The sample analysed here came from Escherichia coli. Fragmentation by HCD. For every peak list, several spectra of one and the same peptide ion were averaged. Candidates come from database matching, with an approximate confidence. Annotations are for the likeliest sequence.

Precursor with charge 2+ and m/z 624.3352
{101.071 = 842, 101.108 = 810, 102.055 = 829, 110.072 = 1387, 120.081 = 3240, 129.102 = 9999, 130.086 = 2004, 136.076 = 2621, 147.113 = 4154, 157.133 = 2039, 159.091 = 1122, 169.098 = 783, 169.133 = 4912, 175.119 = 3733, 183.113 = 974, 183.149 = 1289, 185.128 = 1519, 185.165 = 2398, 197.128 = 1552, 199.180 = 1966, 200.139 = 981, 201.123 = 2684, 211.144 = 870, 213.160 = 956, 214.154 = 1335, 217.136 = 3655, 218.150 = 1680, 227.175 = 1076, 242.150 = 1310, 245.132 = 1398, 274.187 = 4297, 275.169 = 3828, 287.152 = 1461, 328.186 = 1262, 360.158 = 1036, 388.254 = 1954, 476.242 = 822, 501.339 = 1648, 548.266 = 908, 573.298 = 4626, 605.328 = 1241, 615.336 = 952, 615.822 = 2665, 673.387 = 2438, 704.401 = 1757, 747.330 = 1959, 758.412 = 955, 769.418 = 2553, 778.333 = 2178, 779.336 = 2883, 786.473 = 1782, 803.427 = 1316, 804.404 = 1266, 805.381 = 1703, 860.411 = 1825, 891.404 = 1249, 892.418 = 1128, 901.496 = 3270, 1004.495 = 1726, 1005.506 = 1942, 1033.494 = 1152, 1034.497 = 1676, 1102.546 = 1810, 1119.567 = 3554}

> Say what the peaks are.
101.11 [a1], 129.10 [y1-H2O], 130.09 [y1-NH3], 147.11 [y1], 159.09 [imm(W)], 200.14 [y2-H2O], 201.12 [y2-NH3], 218.15 [y2], 242.15 [int. LGA], 275.17 [y3], 388.25 [y4], 501.34 [y5], 615.82 [parent-NH3 2+], 673.39 [y7], 747.33 [b6], 786.47 [y8], 860.41 [b7], 901.50 [y9], 1102.55 [y10-NH3], 1119.57 [y10]

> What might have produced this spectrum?
* KW(diox)DLGDILGAK 0.99

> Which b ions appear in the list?
b6 and b7.

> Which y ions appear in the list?
y1, y2, y3, y4, y5, y7, y8, y9 and y10.

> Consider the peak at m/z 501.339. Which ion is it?
Assignment for m/z 501.339: y5, i.e. the last 5 residues (ILGAK), charge 1+.